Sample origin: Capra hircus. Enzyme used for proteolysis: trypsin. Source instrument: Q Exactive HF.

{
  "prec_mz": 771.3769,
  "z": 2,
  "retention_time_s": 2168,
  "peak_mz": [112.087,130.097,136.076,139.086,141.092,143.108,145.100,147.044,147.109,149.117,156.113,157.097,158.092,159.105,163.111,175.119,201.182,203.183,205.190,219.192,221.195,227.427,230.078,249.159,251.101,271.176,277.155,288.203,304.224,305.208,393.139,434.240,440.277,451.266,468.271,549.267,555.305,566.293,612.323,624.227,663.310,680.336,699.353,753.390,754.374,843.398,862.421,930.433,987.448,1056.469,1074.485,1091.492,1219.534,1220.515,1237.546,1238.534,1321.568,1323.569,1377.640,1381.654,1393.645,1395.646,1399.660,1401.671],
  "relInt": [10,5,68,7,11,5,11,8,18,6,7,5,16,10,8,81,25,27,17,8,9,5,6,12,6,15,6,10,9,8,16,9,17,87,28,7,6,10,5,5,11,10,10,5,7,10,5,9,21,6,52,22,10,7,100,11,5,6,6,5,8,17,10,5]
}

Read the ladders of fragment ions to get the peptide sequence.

The precursor sits at m/z 771.3769 with charge 2+, so the neutral mass is 1540.739 Da.

y series (read from the C-terminus; start 19.018, water plus a proton):
y1 175.119: +156.101 = R
y2 288.203: +113.084 = L/I
y3 451.266: +163.063 = Y
y4 566.293: +115.027 = D
y5 680.336: +114.043 = N
y6 843.398: +163.062 = Y
y7 930.433: +87.035 = S
y8 987.448: +57.015 = G
y9 1074.485: +87.037 = S
Between the last y ion and the whole peptide (MH+): 467.26 = Y with the terminal +304.21

For the b series, read from the N-terminus and start from a proton (1.007):
b1 468.271: +467.264 = Y with the terminal +304.21
b2 555.305: +87.034 = S
b3 612.323: +57.018 = G
b4 699.353: +87.030 = S
b5 862.421: +163.068 = Y
b7 1091.492: +229.071 = a gap consistent with D + N
From the last b ion to the whole peptide (MH+, less water): 432.24 = a gap that this step does not resolve

So the match is (itraq8)-YSGSYNDYLR, and its mass works out to 1540.746 Da. Caveat: nothing in these steps tells L from I.

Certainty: 99%
Peaks accounted for: {"Imm-R-NH3": 112.087, "Imm-Y": 136.076, "y1-NH3": 158.092, "y1": 175.119, "internal ND": 230.078, "internal YL-CO": 249.159, "internal SY": 251.101, "y2-NH3": 271.176, "internal YL": 277.155, "y2": 288.203, "internal YND": 393.139, "y3-NH3": 434.240, "a1": 440.277, "y3": 451.266, "b1": 468.271, "y4-NH3": 549.267, "b2": 555.305, "y4": 566.293, "b3": 612.323, "y5-NH3": 663.310, "y5": 680.336, "b4": 699.353, "y6": 843.398, "b5": 862.421, "y7": 930.433, "y8": 987.448, "y9-H2O": 1056.469, "y9": 1074.485, "b7": 1091.492}